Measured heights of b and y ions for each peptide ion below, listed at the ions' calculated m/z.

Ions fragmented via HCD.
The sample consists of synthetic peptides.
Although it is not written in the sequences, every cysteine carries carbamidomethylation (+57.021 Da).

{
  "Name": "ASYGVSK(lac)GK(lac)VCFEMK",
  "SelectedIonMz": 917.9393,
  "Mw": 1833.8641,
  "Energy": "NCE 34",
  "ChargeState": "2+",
  "mz": [147.11, 159.08, 278.15, 322.14, 379.16, 407.20, 478.23, 554.26, 565.26, 728.86, 765.38, 1070.50, 1513.74],
  "intensity": [35, 19, 76, 8, 100, 49, 18, 76, 9, 10, 7, 47, 27],
  "ion": ["y1", "b2", "y2", "b3", "b4", "y3", "b5", "y4", "b6", "y11^2+", "b7", "y8", "y12"]
}

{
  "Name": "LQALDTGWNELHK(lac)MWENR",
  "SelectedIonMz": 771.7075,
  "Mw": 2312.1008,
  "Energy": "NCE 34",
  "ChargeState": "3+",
  "mz": [175.12, 242.15, 289.16, 313.19, 418.20, 536.75, 593.30, 604.28, 714.84, 735.32, 807.88, 836.39, 886.91, 935.44, 944.43, 1000.97, 1036.49, 1072.50, 1185.58, 1314.63, 1428.67, 1614.75, 1671.77],
  "intensity": [21, 100, 36, 50, 17, 11, 4, 39, 9, 52, 10, 16, 31, 72, 23, 13, 38, 76, 33, 21, 33, 4, 6],
  "ion": ["y1", "b2", "y2", "b3", "y3", "y7^2+", "y8^2+", "y4", "y10^2+", "y5", "y11^2+", "y12^2+", "y13^2+", "y6", "y14^2+", "y15^2+", "y16^2+", "y7", "y8", "y9", "y10", "y11", "y12"]
}

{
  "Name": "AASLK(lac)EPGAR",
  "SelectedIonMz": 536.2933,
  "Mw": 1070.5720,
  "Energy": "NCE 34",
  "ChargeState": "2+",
  "mz": [143.08, 175.12, 230.11, 246.16, 272.16, 303.18, 343.20, 365.20, 400.23, 421.74, 465.26, 529.27, 543.31, 729.39, 842.47, 929.51],
  "intensity": [19, 9, 21, 1, 2, 4, 3, 12, 100, 9, 4, 60, 2, 99, 23, 45],
  "ion": ["b2", "y1", "b3", "y2", "b5^2+", "y3", "b4", "y6^2+", "y4", "y7^2+", "y8^2+", "y5", "b5", "y6", "y7", "y8"]
}

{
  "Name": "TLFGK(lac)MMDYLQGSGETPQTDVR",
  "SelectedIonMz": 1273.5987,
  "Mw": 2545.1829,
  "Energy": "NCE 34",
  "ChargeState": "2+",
  "mz": [175.12, 215.14, 274.19, 362.21, 389.21, 419.23, 490.26, 619.34, 715.37, 750.39, 816.42, 945.46, 996.45, 1002.49, 1089.52, 1146.54, 1274.60, 1387.68, 1550.74, 1665.77, 1796.81, 1927.85, 1928.88],
  "intensity": [36, 19, 100, 7, 7, 5, 9, 10, 81, 6, 30, 6, 4, 25, 21, 77, 34, 43, 30, 17, 18, 15, 14],
  "ion": ["y1", "b2", "y2", "b3", "y3", "b4", "y4", "b5", "y6", "b6", "y7", "y8", "b8", "y9", "y10", "y11", "y12", "y13", "y14", "y15", "y16", "y17", "b17"]
}

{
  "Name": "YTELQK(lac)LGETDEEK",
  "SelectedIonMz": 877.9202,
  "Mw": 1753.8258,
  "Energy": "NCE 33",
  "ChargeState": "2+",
  "mz": [147.11, 265.12, 276.16, 394.16, 405.20, 507.24, 520.22, 621.27, 750.32, 807.34, 835.42, 920.42, 1120.54, 1248.60, 1361.68, 1490.72],
  "intensity": [14, 23, 14, 23, 7, 12, 10, 24, 7, 100, 8, 66, 53, 18, 19, 8],
  "ion": ["y1", "b2", "y2", "b3", "y3", "b4", "y4", "y5", "y6", "y7", "b6", "y8", "y9", "y10", "y11", "y12"]
}

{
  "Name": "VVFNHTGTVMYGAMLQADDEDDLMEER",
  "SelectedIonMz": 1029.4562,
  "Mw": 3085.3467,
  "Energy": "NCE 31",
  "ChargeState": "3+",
  "mz": [175.12, 199.14, 304.16, 339.17, 346.21, 428.72, 433.20, 460.26, 543.77, 564.24, 576.23, 597.31, 625.31, 653.82, 669.26, 677.33, 689.33, 698.36, 733.29, 754.85, 789.83, 792.36, 855.35, 856.43, 875.43, 907.38, 910.94, 955.50, 1000.91, 1025.97, 1036.43, 1086.54, 1151.45, 1249.60, 1266.48, 1306.62, 1337.52, 1371.08, 1377.66, 1392.10, 1465.57, 1508.70, 1578.66, 1621.79, 1709.70, 1749.85, 1837.76],
  "intensity": [69, 12, 35, 4, 2, 1, 55, 10, 9, 39, 1, 39, 19, 65, 2, 30, 59, 20, 5, 20, 3, 22, 3, 16, 1, 26, 2, 47, 3, 2, 16, 29, 21, 21, 81, 10, 100, 3, 34, 1, 53, 19, 20, 12, 4, 2, 3],
  "ion": ["y1", "b2", "y2", "y5^2+", "b3", "b8^2+", "y3", "b4", "b10^2+", "y4", "y9^2+", "b5", "b11^2+", "b12^2+", "y11^2+", "y5", "b13^2+", "b6", "y12^2+", "b14^2+", "y13^2+", "y6", "y14^2+", "b8", "b16^2+", "y7", "b17^2+", "b9", "y17^2+", "b19^2+", "y8", "b10", "y9", "b11", "y10", "b12", "y11", "y24^2+", "b13", "b25^2+", "y12", "b14", "y13", "b15", "y14", "b16", "y16"]
}

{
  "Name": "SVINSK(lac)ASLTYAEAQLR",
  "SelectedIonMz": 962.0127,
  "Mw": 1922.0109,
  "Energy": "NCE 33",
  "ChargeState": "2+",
  "mz": [175.12, 187.11, 288.20, 300.19, 414.23, 416.26, 487.30, 501.27, 616.34, 687.38, 755.40, 772.42, 850.44, 951.49, 972.54, 1064.57, 1151.61, 1222.64, 1422.76, 1509.79, 1623.83, 1736.92],
  "intensity": [19, 29, 9, 11, 7, 8, 25, 7, 16, 26, 3, 3, 35, 64, 1, 28, 92, 100, 25, 29, 20, 2],
  "ion": ["y1", "b2", "y2", "b3", "b4", "y3", "y4", "b5", "y5", "y6", "y13^2+", "b7", "y7", "y8", "b9", "y9", "y10", "y11", "y12", "y13", "y14", "y15"]
}

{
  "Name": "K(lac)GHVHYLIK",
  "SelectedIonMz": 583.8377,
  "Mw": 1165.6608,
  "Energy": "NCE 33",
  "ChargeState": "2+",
  "mz": [147.11, 258.14, 260.20, 316.17, 373.28, 395.20, 397.70, 454.24, 455.27, 494.27, 536.34, 631.33, 673.40, 772.47, 794.39, 907.48, 909.53, 1020.56],
  "intensity": [86, 19, 62, 22, 21, 44, 90, 64, 27, 30, 15, 68, 26, 24, 77, 100, 14, 46],
  "ion": ["y1", "b2", "y2", "b5^2+", "y3", "b3", "b6^2+", "b7^2+", "y7^2+", "b4", "y4", "b5", "y5", "y6", "b6", "b7", "y7", "b8"]
}